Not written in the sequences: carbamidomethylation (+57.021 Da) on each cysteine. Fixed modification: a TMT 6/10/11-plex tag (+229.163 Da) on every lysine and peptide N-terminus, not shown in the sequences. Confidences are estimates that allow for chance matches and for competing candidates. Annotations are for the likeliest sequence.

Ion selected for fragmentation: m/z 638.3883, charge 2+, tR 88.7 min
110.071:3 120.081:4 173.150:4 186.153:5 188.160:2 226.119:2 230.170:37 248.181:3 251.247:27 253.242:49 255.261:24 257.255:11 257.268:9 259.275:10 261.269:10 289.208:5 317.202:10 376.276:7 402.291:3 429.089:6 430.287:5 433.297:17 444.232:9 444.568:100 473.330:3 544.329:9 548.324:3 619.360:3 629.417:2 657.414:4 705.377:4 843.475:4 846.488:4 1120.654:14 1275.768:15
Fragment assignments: 230.170 (tag ion), 289.208 (a1), 317.202 (b1), 376.276 (y1), 402.291 (a2), 430.287 (b2), 433.297 (y2), 544.329 (b3), 548.324 (y3), 619.360 (y4), 629.417 (a4), 657.414 (b4), 843.475 (b6), 846.488 (y6), 1275.768 (prec)
Best hit: SINLADGK
Match confidence: confident, 99%
PTMs: only the fixed ones; Elemental formula: C50[13C]8H100N12[15N]2O17; Calculated mass: 1274.7600 Da; Error: +1.6 ppm; Explained intensity: 30%; Bond coverage: 7 of 7; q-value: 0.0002; Protein: Thrombospondin-like N-terminal domain-containing protein (A0A3Q2GLF4); Precursor neutral mass: 1274.762 Da

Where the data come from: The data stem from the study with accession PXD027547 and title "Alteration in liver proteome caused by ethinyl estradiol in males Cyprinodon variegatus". The sample comes from Cyprinodon variegatus. Conditions of this sample: run type: fraction series; material: liver; sex: male; TMT mix: 5 ethinyl estradiol 100 ng/L pools and 5 solvent control (DMSO) pools; time: 7 days exposure. The digest was prepared with trypsin. The data come from LTQ Orbitrap Elite.